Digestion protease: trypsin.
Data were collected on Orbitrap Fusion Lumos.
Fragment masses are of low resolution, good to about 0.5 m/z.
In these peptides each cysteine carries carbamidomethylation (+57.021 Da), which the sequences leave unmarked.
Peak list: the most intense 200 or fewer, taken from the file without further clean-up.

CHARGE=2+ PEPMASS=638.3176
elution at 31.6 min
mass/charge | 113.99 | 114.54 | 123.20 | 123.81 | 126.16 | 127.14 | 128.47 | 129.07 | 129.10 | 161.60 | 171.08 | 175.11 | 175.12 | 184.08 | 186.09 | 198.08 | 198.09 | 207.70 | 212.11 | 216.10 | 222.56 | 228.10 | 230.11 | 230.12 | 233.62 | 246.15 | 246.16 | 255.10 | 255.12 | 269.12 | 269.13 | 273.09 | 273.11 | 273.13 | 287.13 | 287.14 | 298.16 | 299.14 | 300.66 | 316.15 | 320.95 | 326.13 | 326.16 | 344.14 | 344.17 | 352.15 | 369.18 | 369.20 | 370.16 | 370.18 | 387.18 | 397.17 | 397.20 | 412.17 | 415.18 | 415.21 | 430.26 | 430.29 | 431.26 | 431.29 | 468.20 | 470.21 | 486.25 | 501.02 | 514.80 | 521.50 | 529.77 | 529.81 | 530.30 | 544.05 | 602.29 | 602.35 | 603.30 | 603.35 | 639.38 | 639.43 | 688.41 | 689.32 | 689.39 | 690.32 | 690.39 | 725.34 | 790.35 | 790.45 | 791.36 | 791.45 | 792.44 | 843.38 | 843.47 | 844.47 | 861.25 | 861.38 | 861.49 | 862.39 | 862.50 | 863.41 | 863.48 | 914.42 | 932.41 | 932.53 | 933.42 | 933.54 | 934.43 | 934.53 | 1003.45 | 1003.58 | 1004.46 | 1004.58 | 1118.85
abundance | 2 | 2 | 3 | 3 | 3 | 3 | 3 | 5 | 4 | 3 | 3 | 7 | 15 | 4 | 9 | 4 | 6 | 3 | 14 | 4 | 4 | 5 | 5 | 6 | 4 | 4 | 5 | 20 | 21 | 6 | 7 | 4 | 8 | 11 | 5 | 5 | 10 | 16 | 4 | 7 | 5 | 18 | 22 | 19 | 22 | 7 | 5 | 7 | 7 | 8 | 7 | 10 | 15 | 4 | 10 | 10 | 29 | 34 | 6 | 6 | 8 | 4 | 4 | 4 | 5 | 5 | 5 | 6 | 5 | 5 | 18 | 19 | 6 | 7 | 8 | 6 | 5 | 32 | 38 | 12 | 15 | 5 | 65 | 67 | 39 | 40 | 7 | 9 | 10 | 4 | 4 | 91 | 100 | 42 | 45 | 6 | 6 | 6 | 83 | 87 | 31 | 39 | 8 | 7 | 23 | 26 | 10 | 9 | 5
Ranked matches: {"AGGSAAATSGDALAR": "near certain"}
Formula: C50H86N18O21; Calculated mass: 1274.6215 Da; Neutral mass: 1274.621 Da; Residues whose order the peaks leave open: A1-G2, G10-D11, A12-L13
Identified fragments:
y9: 861.49
y10: 932.53
y8: 790.45
y9 isotope: 862.39
y8 isotope: 791.36
y7: 689.39
y4: 430.29
y10 isotope: 933.42
y11: 1003.58
b5: 344.17
b5-H2O: 326.16
b4-H2O: 255.12
y6: 602.35
y1: 175.12
b6-H2O: 397.20
y7 isotope: 690.32
b4: 273.13
y11 isotope: 1004.46
b6: 415.21
y9-H2O: 843.47
b3: 186.09
b7-H2O: 468.20
a6: 387.18
a5: 316.15
y10-H2O: 914.42
y6 isotope: 603.30
b2: 129.07
y2: 246.16
b7: 486.25